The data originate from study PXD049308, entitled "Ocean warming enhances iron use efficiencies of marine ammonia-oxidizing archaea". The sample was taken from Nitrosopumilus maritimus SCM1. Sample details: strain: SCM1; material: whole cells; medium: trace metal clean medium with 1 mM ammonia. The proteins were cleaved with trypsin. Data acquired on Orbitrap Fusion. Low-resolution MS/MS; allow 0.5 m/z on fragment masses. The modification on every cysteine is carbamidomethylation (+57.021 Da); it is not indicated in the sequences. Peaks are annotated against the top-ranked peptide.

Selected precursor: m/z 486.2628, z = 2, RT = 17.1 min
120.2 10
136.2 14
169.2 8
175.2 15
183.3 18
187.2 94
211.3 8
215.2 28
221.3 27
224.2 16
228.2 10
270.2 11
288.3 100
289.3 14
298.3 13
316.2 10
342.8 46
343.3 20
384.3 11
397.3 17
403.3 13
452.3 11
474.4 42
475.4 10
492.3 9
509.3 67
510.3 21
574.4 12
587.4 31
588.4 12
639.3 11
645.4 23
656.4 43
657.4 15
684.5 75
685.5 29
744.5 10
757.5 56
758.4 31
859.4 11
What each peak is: 175.2 -> y1, 288.3 -> y2, 403.3 -> y3, 474.4 -> y4, 587.4 -> y5, 684.5 -> y6, 342.8 -> y6^2, 187.2 -> b2, 169.2 -> b2-18, 270.2 -> b3-18, 475.4 -> y4 M+1, 588.4 -> y5 M+1, 685.5 -> y6 M+1
Peptide call: EGTPLADIR 0.99
PTMs: none
Molecular formula: C41H70N12O15
Explained intensity: 48%
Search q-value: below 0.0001
Protein: A-type ATP synthase subunit A (atpA, A9A2R0)
Protein positions: 540-548
Protein's organism: Nitrosopumilus maritimus
Neutral mass: 970.511 Da